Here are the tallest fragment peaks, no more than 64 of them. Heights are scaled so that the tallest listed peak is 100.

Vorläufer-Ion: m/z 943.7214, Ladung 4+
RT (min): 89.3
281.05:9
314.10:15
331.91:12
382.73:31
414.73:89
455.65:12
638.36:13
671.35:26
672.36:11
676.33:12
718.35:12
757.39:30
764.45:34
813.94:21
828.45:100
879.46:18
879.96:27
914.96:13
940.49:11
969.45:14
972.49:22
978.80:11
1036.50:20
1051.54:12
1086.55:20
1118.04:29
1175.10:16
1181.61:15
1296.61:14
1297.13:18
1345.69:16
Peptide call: DSEPDLAQLLVDQIYENAMITAGLIDDPRPM(+15.99)VGR
Estimated confidence: 90%
Runners-up: none
Molecular formula: C162H263N43O56S2
Calculated monoisotopic mass: 3770.8495 Da
Intensity explained: 73%
Cleavages seen: 12 of 33
Source protein: Heat shock protein 75 kDa, mitochondrial (TRAP1, Q2TBI4)
Position in protein: 658-691
Species: Bos taurus
Precursor neutral mass: 3770.856 Da
Residues the ladder does not order: D1-L9, Q13-I14, E16-N17, T21-A22, G23-D27, P28-R34
Fragment annotation: y7 = 828.45, y7++ = 414.73, y12++ = 671.35, y14++ = 757.39, y15++ = 813.94, y16++ = 879.46, y17++ = 914.96, y19++ = 1036.50, y20++ = 1118.04, y24++ = 1345.69, b9 = 969.45, b11 = 1181.61, b12 = 1296.61, y7-CH4SO = 764.45, y7-CH4SO++ = 382.73, b3-H2O = 314.10, y16++ 13C = 879.96

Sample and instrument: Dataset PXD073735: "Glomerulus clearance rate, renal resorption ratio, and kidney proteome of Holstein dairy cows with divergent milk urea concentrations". Source species: Bos taurus. Sample details: strain: German Holstein; material: kidney cortex and medulla; medium: total mixed ration, 15% crude protein. The proteins underwent trypsin digestion. Measurements were performed with Q Exactive HF as the instrument.